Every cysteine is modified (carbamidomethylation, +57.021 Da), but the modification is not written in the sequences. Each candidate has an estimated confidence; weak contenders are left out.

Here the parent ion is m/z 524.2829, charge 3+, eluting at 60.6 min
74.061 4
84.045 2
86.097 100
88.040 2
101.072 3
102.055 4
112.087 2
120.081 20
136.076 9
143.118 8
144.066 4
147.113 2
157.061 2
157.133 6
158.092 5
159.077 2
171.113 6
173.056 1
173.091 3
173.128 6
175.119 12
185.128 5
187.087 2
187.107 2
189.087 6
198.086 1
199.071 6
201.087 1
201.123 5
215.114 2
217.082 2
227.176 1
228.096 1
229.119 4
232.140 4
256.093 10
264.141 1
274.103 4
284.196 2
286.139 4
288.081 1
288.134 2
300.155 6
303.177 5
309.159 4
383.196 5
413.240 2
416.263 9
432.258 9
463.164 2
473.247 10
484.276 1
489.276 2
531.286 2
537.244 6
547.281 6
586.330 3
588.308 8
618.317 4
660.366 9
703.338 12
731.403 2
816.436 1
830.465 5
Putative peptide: LAVEALASLDGDLAGR (confidence 99%)
PTMs: none | Molecular formula: C67H115N19O24 | Calculated monoisotopic mass: 1569.8362 Da | Mass error: -6.0 ppm | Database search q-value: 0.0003 | Protein match: Creatine kinase B-type (CKB, A0ABI7XBY7) | Position in protein: 240-255 | Organism: Felis catus | Measured neutral mass: 1569.827 Da | Residues the ladder does not order: L1-A2, L6-L9
Assigned peaks: 84.045 [immonium E-H2O], 86.097 [immonium L/I], 88.040 [immonium D], 102.055 [immonium E], 112.087 [immonium R-NH3], 143.118 [int AV-CO], 157.133 [a2], 158.092 [y1-NH3], 159.077 [int AS], 171.113 [int AV], 173.056 [int DG], 173.091 [int EA-CO], 173.128 [int SL-CO], 175.119 [y1], 185.128 [b2], 201.087 [int EA], 201.123 [int SL], 215.114 [y2-NH3], 229.119 [int VE], 232.140 [y2], 284.196 [b3], 286.139 [int LDG], 288.081 [int DGD], 300.155 [int AVE], 303.177 [y3], 413.240 [b4], 416.263 [y4], 484.276 [b5], 531.286 [y5], 588.308 [y6], 703.338 [y7]

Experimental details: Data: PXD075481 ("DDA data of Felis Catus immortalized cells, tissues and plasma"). Sample species: Felis catus. Resource study building a PeptideAtlas of the domestic cat proteome from immortalized feline cell lines, several tissues and serum using DDA proteomics. Tissues come from a single healthy cat, acquired as technical replicate runs; the aim is identification coverage, not comparison between groups. Experimental condition: material: brain tissue; health: healthy. Cleavage enzyme: trypsin. Instrument = Q Exactive HF; fragmentation = HCD.